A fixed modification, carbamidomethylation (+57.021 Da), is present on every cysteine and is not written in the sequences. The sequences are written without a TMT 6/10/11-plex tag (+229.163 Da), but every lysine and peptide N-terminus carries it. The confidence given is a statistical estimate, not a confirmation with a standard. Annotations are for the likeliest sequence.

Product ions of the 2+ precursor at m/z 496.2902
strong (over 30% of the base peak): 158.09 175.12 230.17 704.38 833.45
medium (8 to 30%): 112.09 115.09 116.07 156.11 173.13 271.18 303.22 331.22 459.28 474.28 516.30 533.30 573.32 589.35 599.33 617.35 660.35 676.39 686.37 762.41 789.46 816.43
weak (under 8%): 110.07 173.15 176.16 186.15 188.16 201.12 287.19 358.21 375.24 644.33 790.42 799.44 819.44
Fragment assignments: {"112.09": "R-NH3 immonium", "158.09": "y1-NH3", "173.13": "internal SL-CO", "175.12": "y1", "201.12": "internal SL", "230.17": "tag ion", "271.18": "y2-NH3", "303.22": "a1", "331.22": "b1", "358.21": "y3-NH3", "375.24": "y3", "459.28": "b2", "516.30": "b3", "533.30": "y5", "589.35": "a4", "599.33": "b4-H2O", "617.35": "b4", "644.33": "y6-NH3", "676.39": "a5", "686.37": "b5-H2O", "704.38": "b5"}
Sequences that fit:
  TQGTSLR, probability 95%
Mods: only the fixed ones
Formula: C38[13C]4H75N12[15N]O14
Theoretical neutral mass: 990.5661 Da
Error: -0.3 ppm
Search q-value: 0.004
Source protein: Mitogen-activated protein kinase kinase kinase 2 (MAP3K2, Q9Y2U5)
Protein positions: 290-296
Species: Homo sapiens
Measured neutral mass: 990.566 Da
Order not shown by the fragments: none

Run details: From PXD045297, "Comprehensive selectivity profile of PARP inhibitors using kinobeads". Species: Homo sapiens. Sample conditions: material: lysate mix of HEK293, K-562, HepG2 cells and placenta; method: kinobeads pull-down, TMT labelled. The peptides come from proteins digested with trypsin.